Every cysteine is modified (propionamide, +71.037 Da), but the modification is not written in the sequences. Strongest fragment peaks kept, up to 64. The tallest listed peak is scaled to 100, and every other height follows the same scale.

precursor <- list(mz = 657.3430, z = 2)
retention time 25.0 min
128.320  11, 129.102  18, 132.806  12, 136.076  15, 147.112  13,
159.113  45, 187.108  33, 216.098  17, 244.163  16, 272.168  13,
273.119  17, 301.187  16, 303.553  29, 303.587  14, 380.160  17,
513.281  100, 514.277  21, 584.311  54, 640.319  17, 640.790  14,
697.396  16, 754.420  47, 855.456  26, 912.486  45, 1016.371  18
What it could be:
- SVSQGTGLAPGSPR (prob. 0.99)
Theoretical neutral mass: 1312.6735 Da
Precursor error: -1.6 ppm
Explained intensity: 64%
Cleavages seen: 8 of 13
Protein's organism: Bos taurus
Precursor neutral mass: 1312.671 Da
Order taken from the database: S1-V2, S3-Q4, P10-S12, P13-R14
Ion assignments: 159.113 a(2); 187.108 b(2); 216.098 internal SQ; 272.168 y(2); 273.119 internal SQG; 513.281 y(5); 584.311 y(6); 697.396 y(7); 754.420 y(8); 855.456 y(9); 912.486 y(10)

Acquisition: Source organism: Bos taurus. Digest: trypsin. Run on Q Exactive HF.